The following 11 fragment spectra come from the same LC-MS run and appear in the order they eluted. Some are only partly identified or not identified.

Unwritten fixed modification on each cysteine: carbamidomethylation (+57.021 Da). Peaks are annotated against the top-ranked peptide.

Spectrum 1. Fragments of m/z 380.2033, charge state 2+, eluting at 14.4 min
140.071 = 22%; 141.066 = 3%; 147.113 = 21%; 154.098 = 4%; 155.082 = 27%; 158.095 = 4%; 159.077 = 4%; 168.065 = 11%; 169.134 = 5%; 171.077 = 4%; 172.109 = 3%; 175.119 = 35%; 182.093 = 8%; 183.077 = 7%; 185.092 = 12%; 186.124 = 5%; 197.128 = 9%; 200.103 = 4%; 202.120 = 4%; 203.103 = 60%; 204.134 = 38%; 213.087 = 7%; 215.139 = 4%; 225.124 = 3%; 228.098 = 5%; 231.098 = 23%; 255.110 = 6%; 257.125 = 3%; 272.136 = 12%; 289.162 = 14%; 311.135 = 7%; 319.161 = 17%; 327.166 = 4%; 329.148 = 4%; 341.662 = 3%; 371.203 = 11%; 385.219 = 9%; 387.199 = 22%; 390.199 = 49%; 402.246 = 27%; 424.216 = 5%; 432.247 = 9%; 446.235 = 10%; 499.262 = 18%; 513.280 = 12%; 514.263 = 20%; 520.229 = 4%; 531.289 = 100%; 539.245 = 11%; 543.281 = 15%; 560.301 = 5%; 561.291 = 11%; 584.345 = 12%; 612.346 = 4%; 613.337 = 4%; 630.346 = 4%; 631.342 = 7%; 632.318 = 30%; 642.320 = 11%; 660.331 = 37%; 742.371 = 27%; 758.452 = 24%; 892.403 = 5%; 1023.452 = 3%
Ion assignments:
mz,ion
147.113,y1
172.109,a3
182.093,b3-H2O
186.124,y2-H2O
200.103,b3
204.134,y2
319.161,y3
371.203,prec-H2O 2+
390.199,y4
543.281,y6-NH3
560.301,y6
631.342,y7
Proposed peptide: AGALGADGK
Certainty: 60%
Competing matches: QLQADGK, probability 25%
The fragments do not clearly separate these candidates.

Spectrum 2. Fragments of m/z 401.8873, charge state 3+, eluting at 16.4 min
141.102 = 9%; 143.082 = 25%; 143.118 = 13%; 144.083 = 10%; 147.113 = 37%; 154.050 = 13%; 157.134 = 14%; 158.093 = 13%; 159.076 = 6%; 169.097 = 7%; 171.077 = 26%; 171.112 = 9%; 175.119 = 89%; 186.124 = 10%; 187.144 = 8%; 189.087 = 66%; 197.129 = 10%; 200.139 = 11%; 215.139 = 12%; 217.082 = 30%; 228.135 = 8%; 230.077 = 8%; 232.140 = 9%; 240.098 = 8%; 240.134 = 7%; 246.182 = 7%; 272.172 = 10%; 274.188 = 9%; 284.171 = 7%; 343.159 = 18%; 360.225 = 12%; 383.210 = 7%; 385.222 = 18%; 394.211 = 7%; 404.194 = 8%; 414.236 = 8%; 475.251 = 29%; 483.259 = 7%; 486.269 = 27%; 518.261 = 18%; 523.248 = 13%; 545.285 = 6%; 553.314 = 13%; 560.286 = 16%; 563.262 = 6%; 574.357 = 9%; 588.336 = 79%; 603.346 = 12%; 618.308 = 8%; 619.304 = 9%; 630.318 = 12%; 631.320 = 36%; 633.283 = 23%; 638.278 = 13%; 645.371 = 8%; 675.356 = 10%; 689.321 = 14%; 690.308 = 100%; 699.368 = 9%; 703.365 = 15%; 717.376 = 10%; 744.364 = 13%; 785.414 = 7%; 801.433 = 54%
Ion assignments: -
Proposed peptide: none found

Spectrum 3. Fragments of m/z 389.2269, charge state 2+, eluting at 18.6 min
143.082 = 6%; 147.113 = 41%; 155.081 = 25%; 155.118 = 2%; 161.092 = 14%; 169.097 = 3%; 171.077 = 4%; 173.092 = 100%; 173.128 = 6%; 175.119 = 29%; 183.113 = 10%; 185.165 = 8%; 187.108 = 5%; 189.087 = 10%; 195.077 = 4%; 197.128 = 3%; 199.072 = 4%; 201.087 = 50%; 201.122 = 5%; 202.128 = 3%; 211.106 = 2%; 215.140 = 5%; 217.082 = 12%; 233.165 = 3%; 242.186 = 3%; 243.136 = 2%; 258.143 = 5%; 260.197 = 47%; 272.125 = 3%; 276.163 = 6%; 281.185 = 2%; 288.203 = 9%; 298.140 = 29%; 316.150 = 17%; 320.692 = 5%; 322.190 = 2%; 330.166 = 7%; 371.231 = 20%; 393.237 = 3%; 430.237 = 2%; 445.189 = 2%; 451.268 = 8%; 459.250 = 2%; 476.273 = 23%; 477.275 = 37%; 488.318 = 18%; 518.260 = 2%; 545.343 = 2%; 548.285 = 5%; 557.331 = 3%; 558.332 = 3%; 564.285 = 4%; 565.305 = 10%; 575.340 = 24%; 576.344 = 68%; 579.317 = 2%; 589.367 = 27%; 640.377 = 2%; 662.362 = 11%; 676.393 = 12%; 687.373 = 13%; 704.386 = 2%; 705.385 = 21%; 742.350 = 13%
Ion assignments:
mz,ion
161.092,a2
171.077,b2-H2O
175.119,y1
189.087,b2
272.125,b3-H2O
276.163,y2
488.318,y4
589.367,y5
676.393,y6
Proposed peptide: TSTVLTR
Certainty: 70%
Competing matches: -

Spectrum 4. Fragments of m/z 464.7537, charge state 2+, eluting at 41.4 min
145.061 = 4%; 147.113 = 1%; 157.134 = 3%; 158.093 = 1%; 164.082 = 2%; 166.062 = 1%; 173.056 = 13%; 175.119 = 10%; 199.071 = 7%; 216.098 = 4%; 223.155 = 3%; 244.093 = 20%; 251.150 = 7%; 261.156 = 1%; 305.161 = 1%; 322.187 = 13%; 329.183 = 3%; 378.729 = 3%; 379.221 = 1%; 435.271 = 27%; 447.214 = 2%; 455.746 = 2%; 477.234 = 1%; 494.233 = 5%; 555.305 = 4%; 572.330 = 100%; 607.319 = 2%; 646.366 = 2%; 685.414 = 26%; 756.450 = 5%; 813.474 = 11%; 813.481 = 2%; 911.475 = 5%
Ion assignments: -
Proposed peptide: no reliable match

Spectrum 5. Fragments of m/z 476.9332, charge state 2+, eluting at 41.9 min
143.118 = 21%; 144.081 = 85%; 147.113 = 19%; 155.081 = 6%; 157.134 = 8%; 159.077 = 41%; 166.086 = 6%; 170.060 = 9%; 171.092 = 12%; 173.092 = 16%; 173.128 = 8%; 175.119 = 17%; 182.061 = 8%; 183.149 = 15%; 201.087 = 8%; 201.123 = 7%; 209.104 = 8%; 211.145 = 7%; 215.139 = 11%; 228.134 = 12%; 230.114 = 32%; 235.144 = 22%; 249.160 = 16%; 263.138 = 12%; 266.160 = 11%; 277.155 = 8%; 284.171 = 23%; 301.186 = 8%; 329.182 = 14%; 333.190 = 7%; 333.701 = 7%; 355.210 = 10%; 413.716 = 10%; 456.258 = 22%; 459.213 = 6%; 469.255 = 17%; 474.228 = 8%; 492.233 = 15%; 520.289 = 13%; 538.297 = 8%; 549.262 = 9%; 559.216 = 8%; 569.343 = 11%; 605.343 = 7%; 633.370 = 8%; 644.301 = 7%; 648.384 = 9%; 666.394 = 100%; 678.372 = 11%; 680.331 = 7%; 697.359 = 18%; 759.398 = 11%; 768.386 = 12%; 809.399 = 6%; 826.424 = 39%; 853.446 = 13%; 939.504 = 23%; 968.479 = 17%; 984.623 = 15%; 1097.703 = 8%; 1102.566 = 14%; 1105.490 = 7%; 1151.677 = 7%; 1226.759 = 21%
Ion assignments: -
Proposed peptide: no confident match
Some peaks fit a peptide that may have been co-isolated: TGAVYLCPLTAHK (3+), giving y1 147.113, b2 159.077, b3 230.114, y2 284.171, b4 329.182, y3 355.210, y4 456.258, y5 569.343, y6 666.394, y7 826.424, y8 939.504, y9 1102.566

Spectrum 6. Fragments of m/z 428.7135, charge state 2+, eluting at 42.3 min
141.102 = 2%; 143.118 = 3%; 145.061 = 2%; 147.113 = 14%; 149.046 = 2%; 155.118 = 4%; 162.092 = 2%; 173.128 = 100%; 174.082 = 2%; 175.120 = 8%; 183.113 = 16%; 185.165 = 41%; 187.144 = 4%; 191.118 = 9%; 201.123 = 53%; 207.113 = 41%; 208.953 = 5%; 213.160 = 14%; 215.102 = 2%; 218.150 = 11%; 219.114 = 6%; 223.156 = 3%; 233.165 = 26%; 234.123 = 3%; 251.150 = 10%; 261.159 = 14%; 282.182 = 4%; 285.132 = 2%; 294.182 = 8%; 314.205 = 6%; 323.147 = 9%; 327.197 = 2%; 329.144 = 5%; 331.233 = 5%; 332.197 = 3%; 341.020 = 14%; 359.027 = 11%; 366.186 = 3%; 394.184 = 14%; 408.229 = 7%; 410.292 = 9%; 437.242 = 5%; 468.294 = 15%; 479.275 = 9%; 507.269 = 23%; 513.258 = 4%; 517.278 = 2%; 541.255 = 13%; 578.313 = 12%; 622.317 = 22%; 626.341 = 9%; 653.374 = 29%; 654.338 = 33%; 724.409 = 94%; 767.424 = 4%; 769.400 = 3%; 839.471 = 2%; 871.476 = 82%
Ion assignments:
mz,ion
147.113,y1
207.113,a2
294.182,y2
408.229,y3
622.317,y5
769.400,y6
Proposed peptide: SFDVNFK
Certainty: 65%
Competing matches: -

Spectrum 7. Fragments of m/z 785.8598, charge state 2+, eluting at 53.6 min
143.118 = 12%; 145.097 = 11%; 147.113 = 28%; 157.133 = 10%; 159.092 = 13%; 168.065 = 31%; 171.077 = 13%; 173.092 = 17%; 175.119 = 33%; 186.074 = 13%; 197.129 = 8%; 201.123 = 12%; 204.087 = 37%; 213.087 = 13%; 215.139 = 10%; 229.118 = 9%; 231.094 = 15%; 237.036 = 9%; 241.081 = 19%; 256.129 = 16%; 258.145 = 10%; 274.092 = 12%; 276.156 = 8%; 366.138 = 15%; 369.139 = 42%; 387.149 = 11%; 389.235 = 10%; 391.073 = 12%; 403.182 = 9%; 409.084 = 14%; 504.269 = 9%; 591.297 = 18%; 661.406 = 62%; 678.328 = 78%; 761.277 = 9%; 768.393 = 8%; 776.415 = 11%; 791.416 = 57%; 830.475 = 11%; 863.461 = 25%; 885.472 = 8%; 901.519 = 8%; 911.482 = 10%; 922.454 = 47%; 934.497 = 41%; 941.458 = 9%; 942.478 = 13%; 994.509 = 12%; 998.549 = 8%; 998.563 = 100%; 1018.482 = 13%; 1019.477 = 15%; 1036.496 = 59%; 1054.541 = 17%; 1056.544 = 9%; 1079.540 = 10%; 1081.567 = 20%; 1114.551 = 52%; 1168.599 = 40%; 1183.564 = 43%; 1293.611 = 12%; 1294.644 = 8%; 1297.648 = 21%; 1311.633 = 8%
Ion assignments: -
Proposed peptide: none found

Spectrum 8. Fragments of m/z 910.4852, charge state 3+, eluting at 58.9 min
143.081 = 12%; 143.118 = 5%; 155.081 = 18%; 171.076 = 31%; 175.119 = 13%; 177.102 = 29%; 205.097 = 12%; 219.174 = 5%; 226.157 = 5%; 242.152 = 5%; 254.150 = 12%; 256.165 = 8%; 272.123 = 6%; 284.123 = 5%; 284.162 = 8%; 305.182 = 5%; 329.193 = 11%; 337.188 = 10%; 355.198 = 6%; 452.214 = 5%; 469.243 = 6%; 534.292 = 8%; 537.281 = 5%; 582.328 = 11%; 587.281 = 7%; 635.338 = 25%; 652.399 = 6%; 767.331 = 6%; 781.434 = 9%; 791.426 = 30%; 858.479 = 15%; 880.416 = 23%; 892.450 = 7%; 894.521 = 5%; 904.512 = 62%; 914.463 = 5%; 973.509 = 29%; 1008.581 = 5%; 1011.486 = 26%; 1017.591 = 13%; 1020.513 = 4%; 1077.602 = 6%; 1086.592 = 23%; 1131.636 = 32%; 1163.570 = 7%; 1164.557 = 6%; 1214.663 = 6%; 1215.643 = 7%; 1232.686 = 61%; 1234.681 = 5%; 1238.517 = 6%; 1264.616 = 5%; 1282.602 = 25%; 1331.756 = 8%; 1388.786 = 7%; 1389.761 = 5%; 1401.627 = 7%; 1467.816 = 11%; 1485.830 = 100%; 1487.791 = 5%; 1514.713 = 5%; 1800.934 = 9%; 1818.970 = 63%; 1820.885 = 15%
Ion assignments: -
Proposed peptide: no reliable match

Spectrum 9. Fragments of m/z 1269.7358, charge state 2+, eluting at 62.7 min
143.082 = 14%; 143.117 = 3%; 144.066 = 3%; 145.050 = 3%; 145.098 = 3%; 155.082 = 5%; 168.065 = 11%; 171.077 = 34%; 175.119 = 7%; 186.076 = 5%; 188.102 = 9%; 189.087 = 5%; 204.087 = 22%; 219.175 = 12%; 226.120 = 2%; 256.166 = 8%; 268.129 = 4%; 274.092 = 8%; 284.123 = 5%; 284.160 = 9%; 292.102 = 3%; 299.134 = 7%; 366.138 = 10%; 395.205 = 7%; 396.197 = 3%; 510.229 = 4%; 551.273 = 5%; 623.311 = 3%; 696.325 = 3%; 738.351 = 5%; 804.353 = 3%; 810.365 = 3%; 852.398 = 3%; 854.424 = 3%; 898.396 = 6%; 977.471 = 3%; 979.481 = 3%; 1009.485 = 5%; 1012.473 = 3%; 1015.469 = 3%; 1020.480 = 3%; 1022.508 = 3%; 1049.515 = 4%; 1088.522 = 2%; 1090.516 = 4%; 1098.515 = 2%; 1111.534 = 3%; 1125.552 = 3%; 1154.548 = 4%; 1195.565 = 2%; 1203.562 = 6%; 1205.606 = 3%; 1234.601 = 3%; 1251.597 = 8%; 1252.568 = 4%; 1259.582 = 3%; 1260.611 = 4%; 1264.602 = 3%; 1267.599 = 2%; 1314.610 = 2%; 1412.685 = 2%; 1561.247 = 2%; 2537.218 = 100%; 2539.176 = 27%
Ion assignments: -
Proposed peptide: unidentified

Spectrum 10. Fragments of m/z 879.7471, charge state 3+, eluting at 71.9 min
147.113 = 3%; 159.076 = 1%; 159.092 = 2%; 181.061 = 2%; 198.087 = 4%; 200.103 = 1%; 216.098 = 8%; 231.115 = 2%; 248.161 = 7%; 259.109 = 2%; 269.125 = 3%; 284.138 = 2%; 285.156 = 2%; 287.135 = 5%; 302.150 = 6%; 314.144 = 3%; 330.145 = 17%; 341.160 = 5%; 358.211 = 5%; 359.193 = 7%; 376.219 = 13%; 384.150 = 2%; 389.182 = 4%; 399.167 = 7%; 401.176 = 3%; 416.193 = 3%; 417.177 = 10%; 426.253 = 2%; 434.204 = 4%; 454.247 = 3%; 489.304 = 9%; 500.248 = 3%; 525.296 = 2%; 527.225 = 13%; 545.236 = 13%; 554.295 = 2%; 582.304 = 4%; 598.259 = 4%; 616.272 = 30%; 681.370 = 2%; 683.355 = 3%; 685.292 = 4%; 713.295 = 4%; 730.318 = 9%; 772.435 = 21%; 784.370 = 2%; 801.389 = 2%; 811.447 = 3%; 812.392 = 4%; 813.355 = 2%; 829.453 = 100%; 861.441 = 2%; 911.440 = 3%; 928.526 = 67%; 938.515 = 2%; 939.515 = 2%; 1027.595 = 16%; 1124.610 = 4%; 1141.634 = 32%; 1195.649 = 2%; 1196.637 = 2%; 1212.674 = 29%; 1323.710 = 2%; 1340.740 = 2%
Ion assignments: -
Proposed peptide: unidentified

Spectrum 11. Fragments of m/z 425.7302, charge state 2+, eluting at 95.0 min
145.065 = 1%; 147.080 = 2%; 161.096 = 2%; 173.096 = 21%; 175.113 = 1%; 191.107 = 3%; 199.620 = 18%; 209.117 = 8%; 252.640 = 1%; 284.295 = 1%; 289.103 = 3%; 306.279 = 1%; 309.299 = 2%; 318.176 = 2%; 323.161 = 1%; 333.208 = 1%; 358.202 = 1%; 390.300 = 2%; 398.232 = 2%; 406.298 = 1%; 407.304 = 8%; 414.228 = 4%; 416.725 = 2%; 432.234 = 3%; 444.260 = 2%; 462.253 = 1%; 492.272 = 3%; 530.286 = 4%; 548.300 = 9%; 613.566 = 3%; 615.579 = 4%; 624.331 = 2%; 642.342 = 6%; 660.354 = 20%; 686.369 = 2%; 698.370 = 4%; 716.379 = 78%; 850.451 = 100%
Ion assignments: -
Proposed peptide: none found

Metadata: The sample was sourced from Homo sapiens. Recorded for this sample: material: laser-microdissected glomeruli (FFPE kidney biopsy); clinical group: dense deposit disease. Digestion enzyme: trypsin.